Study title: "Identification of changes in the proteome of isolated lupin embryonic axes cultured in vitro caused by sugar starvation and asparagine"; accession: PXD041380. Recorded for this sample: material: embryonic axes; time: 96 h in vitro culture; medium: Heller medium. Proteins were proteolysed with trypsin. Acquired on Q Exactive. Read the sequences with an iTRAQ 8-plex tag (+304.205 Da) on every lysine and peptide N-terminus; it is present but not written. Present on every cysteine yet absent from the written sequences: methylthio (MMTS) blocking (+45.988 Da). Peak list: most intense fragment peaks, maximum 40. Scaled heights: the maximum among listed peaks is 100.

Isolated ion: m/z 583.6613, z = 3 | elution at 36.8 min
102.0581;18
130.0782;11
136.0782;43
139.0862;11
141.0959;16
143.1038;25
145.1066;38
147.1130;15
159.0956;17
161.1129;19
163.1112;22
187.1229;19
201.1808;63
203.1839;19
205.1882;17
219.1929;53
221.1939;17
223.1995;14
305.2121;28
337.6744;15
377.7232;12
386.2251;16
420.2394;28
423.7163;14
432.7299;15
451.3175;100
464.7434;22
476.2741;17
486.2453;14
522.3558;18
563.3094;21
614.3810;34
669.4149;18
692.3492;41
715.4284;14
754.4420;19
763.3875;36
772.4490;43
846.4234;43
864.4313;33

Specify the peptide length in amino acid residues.
Residue count: 11.

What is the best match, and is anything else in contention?
GNSEATLGTYK
Match probability: 99%

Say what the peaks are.
intact tag at 305.21 | y4-H2O++ at 377.72 | y1+ at 451.32 | b2+ at 476.27 | b3+ at 563.31 | y2+ at 614.38 | b4+ at 692.35 | y3+ at 715.43 | y4-H2O+ at 754.44 | b5+ at 763.39 | y4+ at 772.45 | b6-H2O+ at 846.42 | b6+ at 864.43

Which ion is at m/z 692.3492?
The peak at m/z 692.3492 belongs to b4+, i.e. the first 4 residues (GNSE), charge 1+.

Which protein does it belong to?
Fructose-bisphosphate aldolase (Lalb_Chr17g0344841, A0A6A4PAK5, Lupinus albus), residues 328 to 338 (not unique: other genes encoding it, 1).